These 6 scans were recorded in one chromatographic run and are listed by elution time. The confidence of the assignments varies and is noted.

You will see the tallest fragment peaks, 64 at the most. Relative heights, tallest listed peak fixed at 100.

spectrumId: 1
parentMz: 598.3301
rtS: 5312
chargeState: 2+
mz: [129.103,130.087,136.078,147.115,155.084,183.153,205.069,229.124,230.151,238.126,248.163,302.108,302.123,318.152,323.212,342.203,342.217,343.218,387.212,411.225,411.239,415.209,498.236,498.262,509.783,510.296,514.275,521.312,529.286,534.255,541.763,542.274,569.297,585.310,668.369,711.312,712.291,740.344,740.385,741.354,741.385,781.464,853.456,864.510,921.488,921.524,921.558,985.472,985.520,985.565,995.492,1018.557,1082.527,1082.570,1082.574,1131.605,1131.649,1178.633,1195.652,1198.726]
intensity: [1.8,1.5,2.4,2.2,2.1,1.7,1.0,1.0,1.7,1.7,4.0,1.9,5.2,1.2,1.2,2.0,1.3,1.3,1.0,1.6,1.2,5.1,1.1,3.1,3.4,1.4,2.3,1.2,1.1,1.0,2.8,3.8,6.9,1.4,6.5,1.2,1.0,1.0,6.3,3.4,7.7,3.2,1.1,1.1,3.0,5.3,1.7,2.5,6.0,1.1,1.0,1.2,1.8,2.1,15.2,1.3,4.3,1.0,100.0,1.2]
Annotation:
* 147.115 = y1 +K
* 248.163 = y2 +T
* 411.225 = y3 +Y
* 498.262 = y4 +S
* 569.297 = y5 +A
* 668.369 = y6 +V
* 781.464 = y7 +L
* 985.520 = y9 +GM[+15.9949]
* 1082.570 = y10 +P
* 415.209 = b4
* 129.103 = y1-H2O
* 130.087 = y1-NH3
* 230.151 = y2-H2O
* 921.524 = y9-CH4SO
* 1018.557 = y10-CH4SO
* 510.296 = b5-H2O
* 183.153 = a2
* 387.212 = a4
* 1195.652 = precursor
* 136.078 = Y immonium
Suggested sequence: LPGM[+15.9949]LVASYTK (99%)
Precursor mass error: +11.5 ppm | Residues the ladder does not order: G3-M4

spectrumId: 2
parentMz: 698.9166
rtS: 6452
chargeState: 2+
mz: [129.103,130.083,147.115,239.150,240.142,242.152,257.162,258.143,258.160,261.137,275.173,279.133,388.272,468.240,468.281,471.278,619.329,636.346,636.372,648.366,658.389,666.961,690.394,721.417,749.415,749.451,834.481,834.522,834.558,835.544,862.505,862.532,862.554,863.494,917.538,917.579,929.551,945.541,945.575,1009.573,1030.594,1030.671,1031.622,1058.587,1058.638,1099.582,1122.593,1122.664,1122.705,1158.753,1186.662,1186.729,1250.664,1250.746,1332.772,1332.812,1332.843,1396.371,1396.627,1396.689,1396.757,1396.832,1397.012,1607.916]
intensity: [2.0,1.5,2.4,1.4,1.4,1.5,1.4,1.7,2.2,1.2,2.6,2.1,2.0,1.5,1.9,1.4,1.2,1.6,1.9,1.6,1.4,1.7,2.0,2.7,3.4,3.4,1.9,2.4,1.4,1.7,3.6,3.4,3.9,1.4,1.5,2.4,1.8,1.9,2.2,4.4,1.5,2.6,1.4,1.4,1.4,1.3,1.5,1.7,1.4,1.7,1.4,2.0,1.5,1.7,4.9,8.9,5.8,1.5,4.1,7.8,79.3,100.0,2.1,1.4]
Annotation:
* 147.115 = y1 +K
* 275.173 = y2 +Q
* 648.366 = y5 +LM[+15.9949]L
* 929.551 = y8 +PAL
* 468.240 = b4
* 636.346 = b6 +PA
* 749.415 = b7 +L
* 862.505 = b8 +L
* 1009.573 = b9 +M[+15.9949]
* 1122.664 = b10 +L
* 1250.664 = b11 +Q
* 129.103 = y1-H2O
* 130.083 = y1-NH3
* 257.162 = y2-H2O
* 258.143 = y2-NH3
* 619.329 = b6-NH3
* 945.541 = b9-CH4SO
* 1058.638 = b10-CH4SO
* 834.522 = a8
* 690.394 = precursor-NH3 2+
* 863.494 = b8 M+1
Suggested sequence: [-17.0265]-QSLRPALLM[+15.9949]LQK (90%)
Precursor mass error: +19.9 ppm | Residues the ladder does not order: Q1-R4, P5-A6

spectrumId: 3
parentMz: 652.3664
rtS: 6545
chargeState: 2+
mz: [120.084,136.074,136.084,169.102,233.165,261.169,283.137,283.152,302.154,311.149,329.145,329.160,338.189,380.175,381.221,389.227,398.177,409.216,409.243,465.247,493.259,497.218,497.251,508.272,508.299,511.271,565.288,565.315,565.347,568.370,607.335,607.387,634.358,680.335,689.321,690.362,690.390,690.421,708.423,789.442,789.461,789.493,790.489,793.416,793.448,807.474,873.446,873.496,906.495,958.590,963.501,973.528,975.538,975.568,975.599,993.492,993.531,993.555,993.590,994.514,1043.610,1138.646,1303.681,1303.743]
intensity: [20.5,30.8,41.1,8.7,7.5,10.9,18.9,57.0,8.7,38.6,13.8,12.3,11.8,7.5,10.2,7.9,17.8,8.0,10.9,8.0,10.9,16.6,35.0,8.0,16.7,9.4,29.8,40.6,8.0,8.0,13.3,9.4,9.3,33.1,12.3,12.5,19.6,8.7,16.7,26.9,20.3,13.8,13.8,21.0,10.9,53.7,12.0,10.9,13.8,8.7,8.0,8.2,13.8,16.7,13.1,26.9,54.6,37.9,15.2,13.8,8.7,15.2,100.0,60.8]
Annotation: none
Suggested sequence: none found

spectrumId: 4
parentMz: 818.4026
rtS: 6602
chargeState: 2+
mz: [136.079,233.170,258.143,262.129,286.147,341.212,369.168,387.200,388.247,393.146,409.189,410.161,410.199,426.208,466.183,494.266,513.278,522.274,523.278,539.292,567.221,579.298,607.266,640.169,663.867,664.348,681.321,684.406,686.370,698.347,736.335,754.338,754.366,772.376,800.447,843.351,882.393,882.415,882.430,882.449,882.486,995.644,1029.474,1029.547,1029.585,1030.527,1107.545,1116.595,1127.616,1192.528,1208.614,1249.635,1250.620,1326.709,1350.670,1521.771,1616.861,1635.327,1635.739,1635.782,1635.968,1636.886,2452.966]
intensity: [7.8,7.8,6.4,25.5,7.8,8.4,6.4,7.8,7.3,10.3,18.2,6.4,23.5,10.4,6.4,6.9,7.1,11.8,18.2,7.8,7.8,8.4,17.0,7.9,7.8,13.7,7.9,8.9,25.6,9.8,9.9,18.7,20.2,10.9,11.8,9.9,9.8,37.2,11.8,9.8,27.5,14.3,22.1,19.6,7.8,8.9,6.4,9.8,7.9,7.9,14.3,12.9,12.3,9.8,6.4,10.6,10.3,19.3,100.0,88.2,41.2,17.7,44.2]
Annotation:
* 388.247 = y3 +LQK
* 698.347 = y5 +M[+15.9949]Y
* 882.430 = y7 +PS
* 1029.474 = y8 +F
* 1192.528 = y9 +Y
* 1249.635 = y10 +G
* 1350.670 = y11 +T
* 286.147 = b3 +GDI
* 387.200 = b4 +T
* 607.266 = b6 +GY
* 754.338 = b7 +F
* 681.321 = y5-NH3
* 369.168 = b4-H2O
* 426.208 = b5-H2O
* 736.335 = b7-H2O
* 258.143 = a3
* 1635.739 = precursor
* 1250.620 = y10 M+1
Suggested sequence: GDITGYFPSM[+15.9949]YLQK (99%)
Precursor mass error: +15.6 ppm | Residues the ladder does not order: G1-I3, P8-S9, M10-Y11, L12-K14

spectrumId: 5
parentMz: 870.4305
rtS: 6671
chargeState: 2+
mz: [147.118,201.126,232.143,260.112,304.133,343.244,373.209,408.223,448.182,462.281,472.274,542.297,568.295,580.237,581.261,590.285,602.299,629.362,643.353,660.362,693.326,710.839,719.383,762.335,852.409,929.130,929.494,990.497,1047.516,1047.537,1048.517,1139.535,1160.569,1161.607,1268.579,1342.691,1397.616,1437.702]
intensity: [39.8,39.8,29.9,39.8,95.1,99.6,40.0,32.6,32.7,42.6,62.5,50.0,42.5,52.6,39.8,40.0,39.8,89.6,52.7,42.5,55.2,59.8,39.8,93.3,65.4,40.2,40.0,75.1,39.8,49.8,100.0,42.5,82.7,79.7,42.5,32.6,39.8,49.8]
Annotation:
* 147.118 = y1 +K
* 343.244 = y3 +PV
* 472.274 = y4 +E
* 990.497 = y9
* 1047.516 = y10 +G
* 1160.569 = y11 +L
* 304.133 = b3 +GVM[+15.9949]
* 580.237 = b5 +FE
* 693.326 = b6 +L
* 1139.535 = b11
* 1268.579 = b12 +E
* 1397.616 = b13 +E
Suggested sequence: GVM[+15.9949]FELGNGFAEEPVK (99%)
Precursor mass error: +13.1 ppm | Residues the ladder does not order: G1-M3, F4-E5, N8-A11, P14-V15

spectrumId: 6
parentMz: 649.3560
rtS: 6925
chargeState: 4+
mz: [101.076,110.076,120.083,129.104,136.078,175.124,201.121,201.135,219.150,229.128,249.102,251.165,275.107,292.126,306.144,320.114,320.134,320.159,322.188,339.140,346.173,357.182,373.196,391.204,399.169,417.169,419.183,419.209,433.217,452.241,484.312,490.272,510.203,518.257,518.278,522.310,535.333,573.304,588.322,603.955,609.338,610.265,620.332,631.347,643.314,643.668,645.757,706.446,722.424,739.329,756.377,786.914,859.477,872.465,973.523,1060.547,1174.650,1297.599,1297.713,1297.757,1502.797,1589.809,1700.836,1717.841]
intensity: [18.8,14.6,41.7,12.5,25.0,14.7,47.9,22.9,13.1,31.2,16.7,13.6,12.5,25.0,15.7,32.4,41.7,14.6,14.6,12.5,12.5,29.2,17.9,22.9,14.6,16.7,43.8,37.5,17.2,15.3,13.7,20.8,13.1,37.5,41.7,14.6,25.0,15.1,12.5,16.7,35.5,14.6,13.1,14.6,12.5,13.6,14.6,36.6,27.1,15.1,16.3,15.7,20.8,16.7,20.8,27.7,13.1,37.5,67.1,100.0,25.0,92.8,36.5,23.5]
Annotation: none
Suggested sequence: no confident match
A peptide near this m/z would explain some peaks: DLQSSNQLSNHISSLFR/3 at m/z 649.34, with y2 322.188, b3 357.182, y4 522.310, y5 609.338, y6 722.424, y7 859.477, y8 973.523, y9 1060.547, y14 1589.809, y15 1717.841

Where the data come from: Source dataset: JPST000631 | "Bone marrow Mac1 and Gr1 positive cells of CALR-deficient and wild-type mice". Sample organism: Mus musculus. The study examines how calreticulin (Calr) deficiency affects the proteome of Mac1- and Gr1-positive bone marrow cells. Hematopoietic-specific Calr knockout mice (Mx-cre;Calr f/-) were compared with control mice (Mx-cre;Calr+/+) using label-free 2DICAL proteomic analysis. Recorded for this sample: material: bone marrow Mac1+ Gr1+ cells; genotype: hematopoietic Calr knockout (Mx-cre;Calr f/-). Enzyme used for proteolysis: trypsin. Mass spectrometer used: TripleTOF 5600.